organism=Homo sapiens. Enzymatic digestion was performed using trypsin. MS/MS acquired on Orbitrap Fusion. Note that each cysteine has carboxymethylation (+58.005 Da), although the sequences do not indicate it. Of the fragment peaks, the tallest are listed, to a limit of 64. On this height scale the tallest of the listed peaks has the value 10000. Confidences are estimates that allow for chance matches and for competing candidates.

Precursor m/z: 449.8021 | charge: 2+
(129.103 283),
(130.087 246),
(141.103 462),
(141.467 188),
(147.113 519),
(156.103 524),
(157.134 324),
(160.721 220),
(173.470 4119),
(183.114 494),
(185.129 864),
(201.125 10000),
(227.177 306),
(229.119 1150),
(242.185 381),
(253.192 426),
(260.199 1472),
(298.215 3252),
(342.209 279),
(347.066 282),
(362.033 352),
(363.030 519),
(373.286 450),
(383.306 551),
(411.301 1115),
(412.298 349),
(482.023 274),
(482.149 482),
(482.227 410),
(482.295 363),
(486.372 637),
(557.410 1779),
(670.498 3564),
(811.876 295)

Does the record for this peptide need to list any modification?
No.

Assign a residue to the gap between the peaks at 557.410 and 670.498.
The step is 113.088; leucine or isoleucine (L/I) has residue mass 113.084 and matches it.

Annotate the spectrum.
129.10 [y1-H2O], 130.09 [y1-NH3], 147.11 [y1], 157.13 [IA-CO internal], 185.13 [IA internal], 201.13 [a2], 227.18 [II internal], 229.12 [b2], 260.20 [y2], 298.22 [IIA internal], 342.21 [b3], 373.29 [y3], 411.30 [IIAL internal], 486.37 [y4], 557.41 [y5], 670.50 [y6]

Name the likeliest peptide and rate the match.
{"DIIALLLK": "99%"}

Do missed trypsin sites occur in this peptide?
Zero missed sites.

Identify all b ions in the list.
b2 and b3.

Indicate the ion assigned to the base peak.
Assignment for m/z 201.125: a2, i.e. the first 2 residues (DI), charge 1+, minus CO.